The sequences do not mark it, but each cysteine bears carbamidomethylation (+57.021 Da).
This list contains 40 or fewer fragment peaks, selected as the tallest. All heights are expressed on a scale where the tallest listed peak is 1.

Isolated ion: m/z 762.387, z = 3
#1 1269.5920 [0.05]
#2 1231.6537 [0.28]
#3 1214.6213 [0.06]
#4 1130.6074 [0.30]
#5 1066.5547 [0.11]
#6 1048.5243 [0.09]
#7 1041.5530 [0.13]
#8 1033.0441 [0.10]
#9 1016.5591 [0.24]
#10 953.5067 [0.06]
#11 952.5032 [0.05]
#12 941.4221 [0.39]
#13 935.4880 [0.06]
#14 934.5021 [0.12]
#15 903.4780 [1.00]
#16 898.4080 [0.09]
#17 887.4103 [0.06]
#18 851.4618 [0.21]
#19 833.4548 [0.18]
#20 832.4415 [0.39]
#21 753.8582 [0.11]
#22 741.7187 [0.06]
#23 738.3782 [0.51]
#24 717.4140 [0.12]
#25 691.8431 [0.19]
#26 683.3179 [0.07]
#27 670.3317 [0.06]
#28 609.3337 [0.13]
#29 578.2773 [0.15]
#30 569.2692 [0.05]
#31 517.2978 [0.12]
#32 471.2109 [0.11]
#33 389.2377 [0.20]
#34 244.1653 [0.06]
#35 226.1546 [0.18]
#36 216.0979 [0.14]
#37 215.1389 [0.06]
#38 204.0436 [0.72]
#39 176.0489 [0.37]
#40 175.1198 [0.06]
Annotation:
y3 +LEK	389.2377
y4 +Q	517.2978
y6 +SL	717.4140
y7 +D	832.4415
y8 +A	903.4780
y9 +L	1016.5591
y10 +N	1130.6074
y11 +T	1231.6537
y19^2	1041.5530
b1 +(carb)-C	204.0436
b8	941.4221
b8^2	471.2109
b10^2 +IT	578.2773
b11 +N	1269.5920
b12^2 +L	691.8431
y11-NH3	1214.6213
y19-NH3^2	1033.0441
b10-H2O^2	569.2692
a1	176.0489
int. IT	215.1389
int. TN	216.0979
int. PK	226.1546
int. PKPSAQ	609.3337
Call: (carb)-CPKPSAQEITNLADSLQLEK (0.99)
PTMs: carbamylation on the N-terminus
Formula: C96H161N27O35S
Calculated monoisotopic mass: 2284.1369 Da
Share of listed intensity explained: 74%
Protein: POU domain, class 3, transcription factor 3 (POU3F3, P20264)
Location: 428-447

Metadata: The material is from Homo sapiens. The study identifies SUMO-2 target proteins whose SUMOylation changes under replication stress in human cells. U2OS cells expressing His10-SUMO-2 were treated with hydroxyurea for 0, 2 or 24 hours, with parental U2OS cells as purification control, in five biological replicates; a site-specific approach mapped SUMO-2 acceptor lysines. Recorded for this sample: strain: U2OS; treatment: hydroxyurea; time: 24 h; extract: His10-SUMO-2 conjugate purification (denaturing). The sample was digested using trypsin. Fragmentation | HCD.